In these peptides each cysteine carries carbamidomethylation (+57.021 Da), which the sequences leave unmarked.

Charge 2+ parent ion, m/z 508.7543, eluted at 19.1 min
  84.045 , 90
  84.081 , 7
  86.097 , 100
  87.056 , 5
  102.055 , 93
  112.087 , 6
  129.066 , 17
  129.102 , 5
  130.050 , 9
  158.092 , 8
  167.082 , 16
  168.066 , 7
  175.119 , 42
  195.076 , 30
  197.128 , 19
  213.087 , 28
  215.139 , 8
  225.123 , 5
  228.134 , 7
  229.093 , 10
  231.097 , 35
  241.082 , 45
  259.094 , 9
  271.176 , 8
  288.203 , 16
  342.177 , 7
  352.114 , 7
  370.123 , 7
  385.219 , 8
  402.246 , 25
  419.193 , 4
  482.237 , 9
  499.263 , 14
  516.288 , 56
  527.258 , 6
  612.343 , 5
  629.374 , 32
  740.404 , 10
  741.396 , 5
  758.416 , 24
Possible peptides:
1. EEELNNLR [0.99]
Mods: none | Theoretical neutral mass: 1015.4934 Da | Explained intensity: 79% | Cleavages seen: 6 of 7 | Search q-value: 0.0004 | Order not shown by the fragments: none
What each peak is:
mz,ion
86.097,imm(L/I)
102.055,a1
84.045,imm(E-H2O)
516.288,y4
241.082,b2-H2O
175.119,y1
231.097,a2
629.374,y5
402.246,y3
758.416,y6
288.203,y2
499.263,y4-NH3
740.404,y6-H2O
229.093,internal NN
259.094,b2
158.092,y1-NH3
385.219,y3-NH3
271.176,y2-NH3
228.134,internal LN
342.177,internal LNN
370.123,b3-H2O
112.087,imm(R-NH3)
87.056,imm(N)
612.343,y5-NH3
741.396,y6-NH3

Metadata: Proteolysis was carried out with trypsin. Fragmented using HCD.